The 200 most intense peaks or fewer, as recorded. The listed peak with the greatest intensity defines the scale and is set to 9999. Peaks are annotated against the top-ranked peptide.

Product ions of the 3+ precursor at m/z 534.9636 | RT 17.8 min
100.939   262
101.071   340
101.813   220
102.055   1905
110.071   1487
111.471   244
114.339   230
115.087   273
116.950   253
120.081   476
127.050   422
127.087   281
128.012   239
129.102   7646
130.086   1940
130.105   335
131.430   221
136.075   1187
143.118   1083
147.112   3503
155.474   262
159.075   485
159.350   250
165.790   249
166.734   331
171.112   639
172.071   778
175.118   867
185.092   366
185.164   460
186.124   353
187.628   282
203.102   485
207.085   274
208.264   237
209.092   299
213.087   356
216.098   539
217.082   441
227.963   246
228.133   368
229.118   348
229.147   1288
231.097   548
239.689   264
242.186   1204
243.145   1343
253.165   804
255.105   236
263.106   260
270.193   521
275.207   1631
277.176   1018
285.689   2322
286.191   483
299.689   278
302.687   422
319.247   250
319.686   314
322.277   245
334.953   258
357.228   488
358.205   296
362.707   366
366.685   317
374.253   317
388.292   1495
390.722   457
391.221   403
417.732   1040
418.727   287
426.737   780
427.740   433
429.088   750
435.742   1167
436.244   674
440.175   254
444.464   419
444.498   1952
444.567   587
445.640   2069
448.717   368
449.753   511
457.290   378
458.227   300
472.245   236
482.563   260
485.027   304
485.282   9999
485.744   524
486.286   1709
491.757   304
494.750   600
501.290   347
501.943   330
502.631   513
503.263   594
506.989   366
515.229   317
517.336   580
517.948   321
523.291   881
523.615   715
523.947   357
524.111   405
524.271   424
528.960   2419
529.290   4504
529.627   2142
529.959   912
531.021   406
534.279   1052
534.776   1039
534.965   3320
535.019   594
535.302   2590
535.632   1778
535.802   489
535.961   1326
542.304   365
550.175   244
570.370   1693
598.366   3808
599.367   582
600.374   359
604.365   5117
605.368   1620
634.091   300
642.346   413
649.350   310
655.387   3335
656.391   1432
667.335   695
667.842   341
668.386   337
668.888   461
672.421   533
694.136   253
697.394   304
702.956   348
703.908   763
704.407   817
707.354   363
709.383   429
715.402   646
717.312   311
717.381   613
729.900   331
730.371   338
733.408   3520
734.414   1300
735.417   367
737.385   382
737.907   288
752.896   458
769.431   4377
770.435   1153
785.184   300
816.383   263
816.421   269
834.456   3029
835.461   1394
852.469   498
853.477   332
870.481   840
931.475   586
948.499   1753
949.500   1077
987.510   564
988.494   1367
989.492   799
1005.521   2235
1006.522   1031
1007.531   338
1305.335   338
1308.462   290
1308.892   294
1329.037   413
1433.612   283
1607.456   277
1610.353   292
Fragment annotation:
y1+	147.112
y2+	275.207
y3+	388.292
y4+	517.336
y5+	604.365
y5++	302.687
y6+	733.408
y7+	834.456
y7++	417.732
y8+	948.499
y9+	1005.521
y9++	503.263
b2+	270.193
b3+	357.228
b4+	485.282
b4++	243.145
b5+	598.366
b5++	299.689
b6+	655.387
b7+	769.431
b8+	870.481
b8++	435.742
y1-H2O+	129.102
y1-NH3+	130.086
y6-H2O+	715.402
y6-H2O++	358.205
y8-NH3+	931.475
y9-H2O+	987.510
y9-NH3+	988.494
y9-NH3++	494.750
b2-NH3+	253.165
b2-NH3++	127.087
b6-NH3++	319.686
b8-H2O+	852.469
b8-H2O++	426.737
a4+	457.290
a5+	570.370
p-H2O+++	528.960
p-NH3+++	529.290
p+++	534.965
int. IG-CO	143.118
int. IG	171.112
int. GN	172.071
int. TE-CO	203.102
int. TE-H2O	213.087
int. SQ	216.098
int. ES	217.082
int. TE	231.097
int. LK	242.186
Imm-Q	101.071
Imm-E	102.055
y1-H2O+ isotope	130.105
b8++ isotope	436.244
b4+ isotope	486.286
p-NH3+++ isotope	529.627
p-NH3+++ 2nd isotope	529.959
p+++ isotope	535.302
p+++ 2nd isotope	535.632
b5+ isotope	599.367
b5+ 2nd isotope	600.374
y5+ isotope	605.368
b6+ isotope	656.391
y6+ isotope	734.414
y6+ 2nd isotope	735.417
b7+ isotope	770.435
y7+ isotope	835.461
b8-H2O+ isotope	853.477
y8+ isotope	949.500
y9-NH3+ isotope	989.492
y9+ isotope	1006.522
y9+ 2nd isotope	1007.531
Interpretation: IRSQIGNTESELKK
Chance of being right: 99%
Mods: none
Calculated mass: 1601.8737 Da
Explained intensity: 68%
Cleavages seen: 12 of 13
Protein's organism: Homo sapiens
Neutral mass: 1601.869 Da
Order not shown by the fragments: I1-R2

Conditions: The sample was sourced from Homo sapiens. Sample conditions: clinical group: histologically normal; time: fetal; material: brain; extract: SDS-PAGE gel protein fractionation; method: gel fractionation, LTQ Orbitrap Velos; fraction: 18. For digestion, trypsin was used. Tandem mass spectra were obtained by HCD.